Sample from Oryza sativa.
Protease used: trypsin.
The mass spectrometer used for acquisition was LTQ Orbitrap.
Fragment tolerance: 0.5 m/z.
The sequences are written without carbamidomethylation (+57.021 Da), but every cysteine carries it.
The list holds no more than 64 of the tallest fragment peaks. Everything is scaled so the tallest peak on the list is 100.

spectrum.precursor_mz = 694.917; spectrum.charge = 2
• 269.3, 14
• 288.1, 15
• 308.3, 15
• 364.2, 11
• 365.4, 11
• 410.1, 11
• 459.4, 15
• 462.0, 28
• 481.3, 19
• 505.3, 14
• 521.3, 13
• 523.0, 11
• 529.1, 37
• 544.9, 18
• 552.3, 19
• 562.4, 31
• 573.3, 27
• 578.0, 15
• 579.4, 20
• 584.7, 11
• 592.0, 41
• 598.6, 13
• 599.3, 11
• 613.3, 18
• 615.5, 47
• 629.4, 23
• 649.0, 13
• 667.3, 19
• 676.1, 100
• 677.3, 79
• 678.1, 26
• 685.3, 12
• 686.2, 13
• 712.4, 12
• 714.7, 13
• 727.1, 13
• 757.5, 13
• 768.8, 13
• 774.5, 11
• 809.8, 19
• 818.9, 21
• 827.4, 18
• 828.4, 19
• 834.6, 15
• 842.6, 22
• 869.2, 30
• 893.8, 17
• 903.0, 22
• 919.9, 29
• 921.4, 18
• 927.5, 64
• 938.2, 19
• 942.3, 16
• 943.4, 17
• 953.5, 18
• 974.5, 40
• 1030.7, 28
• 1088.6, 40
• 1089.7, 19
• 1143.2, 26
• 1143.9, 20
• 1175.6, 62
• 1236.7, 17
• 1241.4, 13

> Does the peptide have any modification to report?
Nope.

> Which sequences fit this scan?
NVSNFLVQAGIVK, 0.99

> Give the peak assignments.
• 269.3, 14 [?]
• 288.1, 15 [?]
• 308.3, 15 [?]
• 364.2, 11 [?]
• 365.4, 11 [?]
• 410.1, 11 [?]
• 459.4, 15 [?]
• 462.0, 28 [?]
• 481.3, 19 [?]
• 505.3, 14 [?]
• 521.3, 13 [?]
• 523.0, 11 [?]
• 529.1, 37 [?]
• 544.9, 18 [?]
• 552.3, 19 [?]
• 562.4, 31 [b5]
• 573.3, 27 [?]
• 578.0, 15 [?]
• 579.4, 20 [?]
• 584.7, 11 [?]
• 592.0, 41 [?]
• 598.6, 13 [?]
• 599.3, 11 [?]
• 613.3, 18 [?]
• 615.5, 47 [y6]
• 629.4, 23 [?]
• 649.0, 13 [?]
• 667.3, 19 [?]
• 676.1, 100 [?]
• 677.3, 79 [?]
• 678.1, 26 [?]
• 685.3, 12 [?]
• 686.2, 13 [precursor-H2O(2+)]
• 712.4, 12 [?]
• 714.7, 13 [y7]
• 727.1, 13 [?]
• 757.5, 13 [b7-NH3]
• 768.8, 13 [?]
• 774.5, 11 [b7]
• 809.8, 19 [?]
• 818.9, 21 [?]
• 827.4, 18 [?]
• 828.4, 19 [?]
• 834.6, 15 [?]
• 842.6, 22 [?]
• 869.2, 30 [?]
• 893.8, 17 [?]
• 903.0, 22 [?]
• 919.9, 29 [?]
• 921.4, 18 [?]
• 927.5, 64 [?]
• 938.2, 19 [?]
• 942.3, 16 [?]
• 943.4, 17 [?]
• 953.5, 18 [?]
• 974.5, 40 [y9]
• 1030.7, 28 [b10]
• 1088.6, 40 [y10]
• 1089.7, 19 [y10+i]
• 1143.2, 26 [?]
• 1143.9, 20 [b11]
• 1175.6, 62 [y11]
• 1236.7, 17 [?]
• 1241.4, 13 [?]